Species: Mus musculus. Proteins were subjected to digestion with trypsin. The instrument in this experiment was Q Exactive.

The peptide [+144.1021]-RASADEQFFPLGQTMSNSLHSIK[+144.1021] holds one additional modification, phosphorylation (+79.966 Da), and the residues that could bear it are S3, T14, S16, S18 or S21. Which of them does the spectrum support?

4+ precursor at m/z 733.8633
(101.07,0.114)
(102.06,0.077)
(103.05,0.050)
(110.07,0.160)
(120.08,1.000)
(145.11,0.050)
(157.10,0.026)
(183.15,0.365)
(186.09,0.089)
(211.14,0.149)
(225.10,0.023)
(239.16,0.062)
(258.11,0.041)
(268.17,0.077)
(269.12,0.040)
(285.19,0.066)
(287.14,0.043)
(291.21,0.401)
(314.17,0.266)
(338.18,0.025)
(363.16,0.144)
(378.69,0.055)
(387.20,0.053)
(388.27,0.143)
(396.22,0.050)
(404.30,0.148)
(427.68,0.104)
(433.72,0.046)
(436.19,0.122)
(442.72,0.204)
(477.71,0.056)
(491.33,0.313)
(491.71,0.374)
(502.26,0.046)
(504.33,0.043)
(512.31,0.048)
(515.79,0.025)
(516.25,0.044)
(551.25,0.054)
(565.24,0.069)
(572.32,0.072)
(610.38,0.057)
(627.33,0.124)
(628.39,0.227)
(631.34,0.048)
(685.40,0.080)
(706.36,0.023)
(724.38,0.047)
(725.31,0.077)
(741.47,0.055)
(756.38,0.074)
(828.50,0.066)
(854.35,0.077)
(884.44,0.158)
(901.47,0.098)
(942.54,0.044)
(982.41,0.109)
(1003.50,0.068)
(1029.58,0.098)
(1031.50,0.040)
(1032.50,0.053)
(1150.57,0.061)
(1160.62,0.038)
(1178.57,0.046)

site: S3 | peptide: [+144.1021]-RAS[+79.9663]ADEQFFPLGQTMSNSLHSIK[+144.1021]. The site that agrees with b5²⁺ at 363.16, b7²⁺ at 491.71 and b7 at 982.41 is S3 and not T14. With the modification on S3 there is a fit to b5²⁺ at 363.16, b7²⁺ at 491.71 and b7 at 982.41; with it on S16 there is not. Ion(s) b5²⁺ at 363.16, b7²⁺ at 491.71 and b7 at 982.41: match for S3, no match for S18.

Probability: 99%
Ions assigned: 120.08 (Imm-F), 291.21 (y1), 491.71 (b7²⁺), 183.15 (PL-CO internal), 491.33 (y3), 314.17 (b5-H3PO4²⁺), 628.39 (y4), 442.72 (b7-H3PO4²⁺), 110.07 (Imm-H), 884.44 (b7-H3PO4), 211.14 (PL internal), 404.30 (y2), 363.16 (b5²⁺), 627.33 (b5-H3PO4), 101.07 (Imm-Q), 982.41 (b7), 427.68 (b6²⁺), 1029.58 (y8), 186.09 (GQ internal), 268.17 (PLG internal), 854.35 (b6), 725.31 (b5), 102.06 (Imm-E), 756.38 (b6-H3PO4), 565.24 (b8²⁺), 828.50 (y6), 610.38 (y4-H2O), 378.69 (b6-H3PO4²⁺), 741.47 (y5), 145.11 (intact tag), 396.22 (PLGQ internal), 631.34 (y10²⁺), 512.31 (b4-H3PO4), 1178.57 (b9-H3PO4), 942.54 (y7), 516.25 (b8-H3PO4²⁺), 287.14 (GQT internal), 258.11 (EQ internal), 1031.50 (b8-H3PO4), 269.12 (GQT-H2O internal), 1160.62 (y9), 338.18 (SLH internal), 225.10 (HS internal)